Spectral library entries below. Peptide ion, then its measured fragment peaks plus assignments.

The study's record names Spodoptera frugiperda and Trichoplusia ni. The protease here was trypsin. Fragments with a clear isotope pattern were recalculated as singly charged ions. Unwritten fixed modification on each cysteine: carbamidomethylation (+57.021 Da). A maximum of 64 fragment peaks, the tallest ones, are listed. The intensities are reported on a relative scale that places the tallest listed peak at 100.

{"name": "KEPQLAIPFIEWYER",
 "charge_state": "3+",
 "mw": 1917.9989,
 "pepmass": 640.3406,
 "mz": [110.072,112.076,115.087,120.081,129.102,130.086,133.061,136.076,147.044,147.113,157.097,158.092,159.092,169.134,173.129,175.107,175.119,185.092,197.129,201.124,203.102,207.113,215.139,217.133,218.081,226.118,229.118,233.165,235.107,245.129,256.129,258.145,304.161,334.191,337.151,339.203,358.213,410.240,442.268,467.225,483.258,487.256,488.882,523.325,560.754,596.339,653.303,653.781,667.377,764.338,780.462,782.344,895.430,1024.573,1042.497,1103.469,1139.552,1191.502,1209.510,1253.527,1280.551,1283.538,1324.563,1465.611],
 "intensity": [15,8,10,55,24,50,11,78,74,13,17,8,16,10,13,31,47,48,8,22,32,7,8,82,61,48,8,7,33,57,21,8,13,9,10,49,7,53,12,32,18,8,12,21,14,32,79,15,47,10,48,82,78,7,51,9,100,8,11,26,22,16,49,12],
 "ion": ["","","","imm(F)","","","","imm(Y)","","","","y1-NH3","imm(W)","","","","y1","","","","","","","internal PF-CO","","internal PQ","","","","internal PF","","b2","y2","b6++","","internal PQL","internal IPF","internal PQLA","","y3","b4","internal PFIE","","internal PQLAI","","b5","y4","","b6","y5-H2O","b7","y5","y6","b9","y7","","y8","","","","","","",""]}
Match probability: 99%